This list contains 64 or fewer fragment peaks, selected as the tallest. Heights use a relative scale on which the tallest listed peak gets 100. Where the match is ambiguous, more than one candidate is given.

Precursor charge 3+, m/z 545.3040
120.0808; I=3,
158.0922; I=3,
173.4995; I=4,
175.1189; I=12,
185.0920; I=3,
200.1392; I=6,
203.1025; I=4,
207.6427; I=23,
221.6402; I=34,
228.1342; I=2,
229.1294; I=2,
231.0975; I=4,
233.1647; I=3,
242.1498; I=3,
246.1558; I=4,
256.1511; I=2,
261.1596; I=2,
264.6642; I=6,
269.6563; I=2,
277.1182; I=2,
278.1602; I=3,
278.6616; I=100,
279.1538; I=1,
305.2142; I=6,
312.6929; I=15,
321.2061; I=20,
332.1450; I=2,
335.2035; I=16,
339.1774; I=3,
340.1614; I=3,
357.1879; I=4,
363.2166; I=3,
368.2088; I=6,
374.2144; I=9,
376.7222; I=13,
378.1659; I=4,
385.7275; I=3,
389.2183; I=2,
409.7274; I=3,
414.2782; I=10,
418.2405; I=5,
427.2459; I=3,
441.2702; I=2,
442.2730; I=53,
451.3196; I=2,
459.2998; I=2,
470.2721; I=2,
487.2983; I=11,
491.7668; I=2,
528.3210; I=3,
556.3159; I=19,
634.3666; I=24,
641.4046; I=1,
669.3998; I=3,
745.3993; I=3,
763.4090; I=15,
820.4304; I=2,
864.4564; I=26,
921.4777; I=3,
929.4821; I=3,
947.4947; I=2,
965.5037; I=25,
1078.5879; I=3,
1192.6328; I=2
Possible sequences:
- [TMTpro]-HNLTTEFLQAR (99%)
Modified residues: a TMTpro tag on the N-terminus
Formula: C66[13C]7H117N19[15N]2O21
Precursor mass error: -0.4 ppm
Explained intensity: 81%
From protein: Chloride channel protein (Clcn6, A6IU39)
Residues: 852-862
Taxon: Rattus norvegicus
Measured neutral mass: 1632.890 Da
Residues whose order the peaks leave open: none
Labelled peaks:
mz,ion
278.6616,b2++
442.2730,b1
221.6402,b1++
864.4564,y7
965.5037,y8
634.3666,y5
556.3159,b2
335.2035,b3++
763.4090,y6
376.7222,b4-H2O++
175.1189,y1
487.2983,y4
414.2782,a1
374.2144,y3
200.1392,internal NL-CO
305.2142,whole tag
357.1879,y3-NH3
246.1558,y2
378.1659,internal TEF
231.0975,internal TE
203.1025,internal TT
745.3993,y6-H2O
669.3998,b3
120.0808,imm(F)
185.0920,internal TT-H2O
528.3210,a2
158.0922,y1-NH3
385.7275,b4++
1078.5879,y9
242.1498,internal LQ
427.2459,b5-H2O++
233.1647,internal FL-CO
229.1294,y2-NH3
491.7668,b6-H2O++
389.2183,internal FLQ
947.4947,y8-H2O
277.1182,internal EF
1192.6328,y10
332.1450,internal TTE
228.1342,internal NL
470.2721,y4-NH3
261.1596,internal FL
269.6563,b2-H2O++
641.4046,a3

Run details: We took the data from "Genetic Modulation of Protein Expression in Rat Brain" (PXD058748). The sample under study is from Rattus norvegicus. Whole brain lysed in urea, Lys-C and trypsin digestion, 11-plex or 16-plex TMT labelling, offline basic reversed-phase fractionation, acidic LC-MS/MS on Orbitrap Fusion. Experimental condition: material: whole brain. Proteolysis was carried out with trypsin. Spectra were acquired by HCD fragmentation; the instrument was Orbitrap Fusion.